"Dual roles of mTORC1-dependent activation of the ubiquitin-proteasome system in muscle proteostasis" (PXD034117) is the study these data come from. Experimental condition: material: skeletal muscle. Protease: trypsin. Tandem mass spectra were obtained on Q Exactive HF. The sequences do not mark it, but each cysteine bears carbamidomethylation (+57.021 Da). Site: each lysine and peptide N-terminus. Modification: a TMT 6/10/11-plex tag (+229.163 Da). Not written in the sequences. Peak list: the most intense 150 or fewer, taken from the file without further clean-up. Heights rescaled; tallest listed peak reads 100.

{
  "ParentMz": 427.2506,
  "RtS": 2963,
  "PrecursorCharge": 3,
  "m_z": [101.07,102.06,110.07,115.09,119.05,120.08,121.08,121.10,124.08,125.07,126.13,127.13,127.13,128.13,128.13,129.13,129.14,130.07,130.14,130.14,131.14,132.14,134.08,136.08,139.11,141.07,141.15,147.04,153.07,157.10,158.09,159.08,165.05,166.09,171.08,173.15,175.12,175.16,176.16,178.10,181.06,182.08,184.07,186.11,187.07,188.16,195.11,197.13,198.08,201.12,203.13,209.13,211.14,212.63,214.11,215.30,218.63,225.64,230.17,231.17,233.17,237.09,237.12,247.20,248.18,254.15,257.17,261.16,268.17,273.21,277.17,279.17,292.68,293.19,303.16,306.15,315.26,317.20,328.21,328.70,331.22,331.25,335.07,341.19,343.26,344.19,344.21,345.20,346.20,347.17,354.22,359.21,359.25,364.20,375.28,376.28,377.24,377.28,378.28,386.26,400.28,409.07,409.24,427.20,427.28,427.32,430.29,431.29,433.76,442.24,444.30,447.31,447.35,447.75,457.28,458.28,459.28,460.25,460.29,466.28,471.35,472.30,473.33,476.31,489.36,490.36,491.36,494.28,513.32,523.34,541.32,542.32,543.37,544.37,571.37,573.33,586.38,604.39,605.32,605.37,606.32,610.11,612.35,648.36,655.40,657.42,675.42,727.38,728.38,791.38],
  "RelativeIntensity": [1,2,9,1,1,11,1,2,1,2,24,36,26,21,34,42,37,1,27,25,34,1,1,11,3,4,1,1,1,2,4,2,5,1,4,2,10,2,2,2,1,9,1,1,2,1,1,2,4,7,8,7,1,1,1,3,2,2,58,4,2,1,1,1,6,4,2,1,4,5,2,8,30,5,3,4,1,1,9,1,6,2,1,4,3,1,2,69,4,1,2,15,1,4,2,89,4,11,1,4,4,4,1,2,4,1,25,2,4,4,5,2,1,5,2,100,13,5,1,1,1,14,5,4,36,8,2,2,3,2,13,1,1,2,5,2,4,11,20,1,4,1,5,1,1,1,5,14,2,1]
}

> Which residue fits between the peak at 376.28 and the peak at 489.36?
The gap is 113.08, which matches leucine or isoleucine (L/I), residue mass 113.08.

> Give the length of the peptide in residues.
7 residues long.

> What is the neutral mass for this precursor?
A neutral mass of 1278.730 Da follows from (m/z − 1.00728) × 3.

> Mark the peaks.
458.28 [b2], 376.28 [y1], 345.20 [b1], 230.17 [cleaved tag], 129.13 [tag reporter], 129.14 [tag reporter], 489.36 [y2], 127.13 [tag reporter], 128.13 [tag reporter], 131.14 [tag reporter], 130.14 [tag reporter], 127.13 [tag reporter], 430.29 [a2], 130.14 [tag reporter], 126.13 [tag reporter], 128.13 [tag reporter], 605.32 [b3], 727.38 [b5-CH4SO], 541.32 [b3-CH4SO], 459.28 [b2 iso1], 604.39 [y3], 377.28 [y1 iso1], 490.36 [y2 iso1], 675.42 [y4], 612.35 [b4-CH4SO], 606.32 [b3 iso1], 586.38 [y3-H2O], 231.17 [cleaved tag iso1], 346.20 [b1 iso1], 431.29 [a2 iso1], 159.08 [int(AD-CO)], 187.07 [int(AD)], 728.38 [b5-CH4SO iso1], 491.36 [y2 iso2], 791.38 [b5], 378.28 [y1 iso2], 542.32 [b3-CH4SO iso1], 657.42 [y4-H2O], 317.20 [a1], 471.35 [y2-H2O], 460.29 [b2 iso2], 132.14 [tag reporter iso1], 359.25 [y1-NH3]

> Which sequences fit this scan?
1) DLM(+15.99)ADLK - 0.99

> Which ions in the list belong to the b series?
b1, b2, b3 and b5.

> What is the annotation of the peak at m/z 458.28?
The peak at m/z 458.28 comes from b2, that is, the first 2 residues (DL), charge 1+.